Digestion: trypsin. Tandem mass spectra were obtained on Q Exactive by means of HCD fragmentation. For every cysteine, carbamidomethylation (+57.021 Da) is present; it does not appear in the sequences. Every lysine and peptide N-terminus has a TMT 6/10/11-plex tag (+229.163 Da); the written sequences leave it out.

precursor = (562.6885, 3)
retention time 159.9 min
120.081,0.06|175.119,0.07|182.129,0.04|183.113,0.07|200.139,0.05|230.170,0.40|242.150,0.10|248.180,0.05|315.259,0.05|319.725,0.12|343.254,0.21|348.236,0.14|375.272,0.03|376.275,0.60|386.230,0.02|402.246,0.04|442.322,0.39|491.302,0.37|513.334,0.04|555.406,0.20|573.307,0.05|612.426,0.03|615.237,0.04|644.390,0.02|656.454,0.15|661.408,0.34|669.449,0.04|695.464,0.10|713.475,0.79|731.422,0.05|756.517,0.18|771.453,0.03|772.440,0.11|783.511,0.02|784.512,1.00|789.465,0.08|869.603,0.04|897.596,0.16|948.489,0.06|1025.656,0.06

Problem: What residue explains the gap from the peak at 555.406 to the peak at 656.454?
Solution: Measured gap 101.048 versus residue mass 101.048: a match to threonine (T).

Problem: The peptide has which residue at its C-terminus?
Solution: Residue: lysine (K).

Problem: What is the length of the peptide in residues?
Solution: 12 residues.

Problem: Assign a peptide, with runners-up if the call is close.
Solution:
1. LVLTGAIQVADK	0.99

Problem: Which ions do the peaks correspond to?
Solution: 376.275 y1+, 491.302 y2+, 661.408 y4+, 789.465 y5+, 343.254 b1+, 442.322 b2+, 555.406 b3+, 656.454 b4+, 713.475 b5+, 784.512 b6+, 897.596 b7+, 1025.656 b8+, 771.453 y5-H2O+, 772.440 y5-NH3+, 386.230 y5-H2O++, 695.464 b5-H2O+, 315.259 a1+, 756.517 a6+, 869.603 a7+, 242.150 internal IQ, 230.170 cleaved tag

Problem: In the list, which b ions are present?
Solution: b1, b2, b3, b4, b5, b6, b7 and b8.

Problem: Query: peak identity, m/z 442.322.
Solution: m/z 442.322 is assigned as b2+, that is, the first 2 residues (LV), charge 1+.

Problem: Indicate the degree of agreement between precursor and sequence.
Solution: Calculated m/z: 562.6904; error: -3.3 ppm.

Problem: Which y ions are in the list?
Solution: y1, y2, y4 and y5.